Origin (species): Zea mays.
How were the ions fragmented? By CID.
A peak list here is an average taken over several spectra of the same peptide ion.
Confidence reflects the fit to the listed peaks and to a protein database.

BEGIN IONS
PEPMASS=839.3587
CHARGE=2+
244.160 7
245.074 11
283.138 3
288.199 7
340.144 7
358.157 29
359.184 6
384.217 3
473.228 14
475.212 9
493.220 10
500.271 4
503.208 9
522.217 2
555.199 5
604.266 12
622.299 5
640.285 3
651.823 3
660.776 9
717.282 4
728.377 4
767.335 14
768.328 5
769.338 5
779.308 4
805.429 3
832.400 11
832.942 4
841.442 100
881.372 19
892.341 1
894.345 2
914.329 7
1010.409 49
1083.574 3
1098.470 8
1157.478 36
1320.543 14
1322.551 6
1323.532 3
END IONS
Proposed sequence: EDIYFENYMNDPK
Est. probability: 99%
PTMs: none
Elemental formula: C75H104N16O26S
Calculated monoisotopic mass: 1676.7028 Da
Intensity explained: 53%
Fragment annotation: y2 244.160, y3 359.184, y4 473.228, y5 604.266, y6 767.335, y7 881.372, y8 1010.409, y9 1157.478, y10 1320.543, y10(2+) 660.776, b2 245.074, b3 358.157, b3-18 340.144, b4-18 503.208, b6-18 779.308, b7-17 894.345, y6+i 768.328